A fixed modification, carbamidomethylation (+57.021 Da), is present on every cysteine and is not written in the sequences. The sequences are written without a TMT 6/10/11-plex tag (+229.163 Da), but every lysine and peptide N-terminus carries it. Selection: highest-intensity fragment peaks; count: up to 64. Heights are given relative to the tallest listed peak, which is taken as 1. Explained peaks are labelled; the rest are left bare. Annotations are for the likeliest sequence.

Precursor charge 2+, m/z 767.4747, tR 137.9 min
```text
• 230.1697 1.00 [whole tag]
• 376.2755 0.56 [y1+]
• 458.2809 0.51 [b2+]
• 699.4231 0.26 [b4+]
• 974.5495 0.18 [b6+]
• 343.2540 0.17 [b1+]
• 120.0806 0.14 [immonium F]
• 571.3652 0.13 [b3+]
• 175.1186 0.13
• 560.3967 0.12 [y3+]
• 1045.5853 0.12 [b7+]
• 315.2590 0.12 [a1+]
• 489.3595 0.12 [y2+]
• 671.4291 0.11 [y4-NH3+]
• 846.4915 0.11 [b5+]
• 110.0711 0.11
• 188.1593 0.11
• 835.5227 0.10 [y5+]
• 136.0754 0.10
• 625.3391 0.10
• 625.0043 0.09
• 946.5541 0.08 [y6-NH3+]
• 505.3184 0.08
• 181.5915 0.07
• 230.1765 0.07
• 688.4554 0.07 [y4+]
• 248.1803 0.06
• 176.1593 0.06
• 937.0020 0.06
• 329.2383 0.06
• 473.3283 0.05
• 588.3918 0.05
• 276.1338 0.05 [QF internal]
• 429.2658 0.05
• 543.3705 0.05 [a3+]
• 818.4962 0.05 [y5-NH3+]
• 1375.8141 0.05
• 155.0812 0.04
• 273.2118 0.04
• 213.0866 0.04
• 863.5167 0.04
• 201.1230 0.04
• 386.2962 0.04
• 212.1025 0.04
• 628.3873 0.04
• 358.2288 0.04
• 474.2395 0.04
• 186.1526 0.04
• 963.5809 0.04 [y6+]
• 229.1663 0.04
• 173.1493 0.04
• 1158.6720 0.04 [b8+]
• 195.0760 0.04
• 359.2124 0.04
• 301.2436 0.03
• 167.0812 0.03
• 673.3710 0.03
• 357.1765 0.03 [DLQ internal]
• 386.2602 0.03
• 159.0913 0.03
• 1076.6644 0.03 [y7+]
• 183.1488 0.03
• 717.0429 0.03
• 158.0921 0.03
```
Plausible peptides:
1. LDLQFQAIK: very high, 99%
PTMs: only the fixed ones
Formula: C66[13C]8H122N14[15N]2O18
Error: +1.1 ppm
Backbone bonds with an ion: 8 of 8
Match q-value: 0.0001
Neutral mass: 1532.935 Da

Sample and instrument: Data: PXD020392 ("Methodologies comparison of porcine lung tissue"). The sample is from Sus scrofa domesticus. Lung proteins extracted by boiling in SDS/NP-40 lysis buffer, BCA and in-gel quantitation, TMT 11-plex labelling, peptide fractionation, Orbitrap LC-MS with MS2, SPS-MS3 or RTS-MS3 acquisition. Experimental condition: material: lung tissue; tmt mix: control and hydrogen sulfide inhalation lung samples; fraction: fraction 4. Protease: trypsin. Instrument and fragmentation method: Orbitrap Fusion Lumos, HCD.